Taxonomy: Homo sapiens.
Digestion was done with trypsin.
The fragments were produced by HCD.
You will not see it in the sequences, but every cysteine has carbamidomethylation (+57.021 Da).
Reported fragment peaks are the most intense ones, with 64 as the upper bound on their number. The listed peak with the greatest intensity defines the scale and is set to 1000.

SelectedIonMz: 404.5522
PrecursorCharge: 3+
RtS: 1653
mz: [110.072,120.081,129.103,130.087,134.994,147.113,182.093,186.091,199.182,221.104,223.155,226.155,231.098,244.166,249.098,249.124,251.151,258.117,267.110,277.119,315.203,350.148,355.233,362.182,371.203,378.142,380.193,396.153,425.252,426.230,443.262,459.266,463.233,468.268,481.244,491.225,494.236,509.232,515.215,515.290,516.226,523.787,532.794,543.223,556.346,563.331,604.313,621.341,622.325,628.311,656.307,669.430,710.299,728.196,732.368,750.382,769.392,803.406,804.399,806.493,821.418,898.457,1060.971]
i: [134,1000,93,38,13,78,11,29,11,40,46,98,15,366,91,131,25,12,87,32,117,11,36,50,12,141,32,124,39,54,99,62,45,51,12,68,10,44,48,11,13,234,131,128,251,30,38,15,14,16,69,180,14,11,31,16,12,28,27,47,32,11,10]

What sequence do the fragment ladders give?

Converting the precursor at m/z 404.5522 (3+) to neutral mass gives 1210.635 Da.

Stepping through the y ions from the C-terminus, beginning from water plus a proton (19.018):
y1 147.113: +128.095 = K
y2 244.166: +97.053 = P
y3 315.203: +71.037 = A
y4 443.262: +128.059 = Q
y5 556.346: +113.084 = L/I
y6 669.430: +113.084 = L/I
y7 806.493: +137.063 = H
Step from the last y ion to MH+: 405.15 = an open gap

The b ladder begins at 1.007 (a proton) and is read from the N-terminus:
b2 277.119: +276.112 = possibly E + F
b4 543.223: +266.104 = possibly E + H
b5 656.307: +113.084 = L/I
b6 769.392: +113.085 = L/I

From b 277.119, y 806.493 and the neutral mass: 129.04 = E

From these steps alone: [gap 276.112]EHLLQAPK. Mass does not tell L from I, so L stands for either.

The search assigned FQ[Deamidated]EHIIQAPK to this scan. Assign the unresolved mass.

276.112: FQ[Deamidated], 276.111 by calculation
The whole peptide comes to 1210.635 Da, against 1210.635 measured.

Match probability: 99%
Annotation: {"110.072": "immonium H", "120.081": "immonium F", "129.103": "y1-H2O", "130.087": "y1-NH3", "147.113": "y1", "223.155": "int. HI-CO", "226.155": "y2-H2O", "244.166": "y2", "249.098": "int. EH-H2O", "249.124": "a2", "251.151": "int. HI", "267.110": "int. EH", "277.119": "b2", "315.203": "y3", "355.233": "int. IIQ", "362.182": "int. EHI-H2O", "378.142": "int. Q[Deamidated]EH-H2O", "380.193": "int. EHI", "396.153": "int. Q[Deamidated]EH", "425.252": "y4-H2O", "443.262": "y4", "459.266": "y8-H2O^2", "468.268": "y8^2", "523.787": "y9-H2O^2", "532.794": "y9^2", "543.223": "b4", "556.346": "y5", "628.311": "a5", "656.307": "b5", "669.430": "y6", "769.392": "b6", "806.493": "y7"}